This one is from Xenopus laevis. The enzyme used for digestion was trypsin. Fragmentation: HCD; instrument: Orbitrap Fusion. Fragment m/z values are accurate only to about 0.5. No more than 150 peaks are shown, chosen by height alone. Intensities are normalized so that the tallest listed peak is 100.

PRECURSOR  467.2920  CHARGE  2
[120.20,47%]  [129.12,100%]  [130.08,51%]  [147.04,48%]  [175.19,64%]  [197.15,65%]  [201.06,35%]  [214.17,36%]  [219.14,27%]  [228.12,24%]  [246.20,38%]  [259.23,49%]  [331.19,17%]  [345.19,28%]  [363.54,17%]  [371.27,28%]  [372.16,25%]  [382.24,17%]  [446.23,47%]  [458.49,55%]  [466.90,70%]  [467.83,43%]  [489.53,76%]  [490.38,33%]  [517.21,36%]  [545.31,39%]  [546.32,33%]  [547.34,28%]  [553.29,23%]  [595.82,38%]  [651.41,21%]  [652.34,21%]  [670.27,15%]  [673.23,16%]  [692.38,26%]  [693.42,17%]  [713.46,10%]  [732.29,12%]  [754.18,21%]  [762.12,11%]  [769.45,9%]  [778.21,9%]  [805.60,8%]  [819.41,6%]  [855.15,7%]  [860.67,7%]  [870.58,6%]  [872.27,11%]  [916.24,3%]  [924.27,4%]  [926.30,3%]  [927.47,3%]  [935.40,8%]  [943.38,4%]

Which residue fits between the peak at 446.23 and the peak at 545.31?
The separation is 99.08, consistent with valine (V) at residue mass 99.07.

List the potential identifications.
QLFVTVVK 99%

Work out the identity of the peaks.
147.04 y1, 246.20 y2, 345.19 y3, 446.23 y4, 545.31 y5, 692.38 y6, 805.60 y7, 129.12 y1-H2O, 228.12 y2-H2O, 371.27 b3-H2O, 670.27 b6-H2O, 769.45 b7-H2O, 214.17 a2, 458.49 prec-H2O++, 120.20 imm F

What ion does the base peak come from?
Ion: y1-H2O. m/z: 129.12. Corresponds to the last residue (K), charge 1+ after loss of water.

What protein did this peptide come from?
Ankyrin repeat domain-containing protein 17 (LOC108704484, A0A8J1M1Q9), residues 1990 to 1997; the same sequence is also encoded elsewhere (other genes: 2).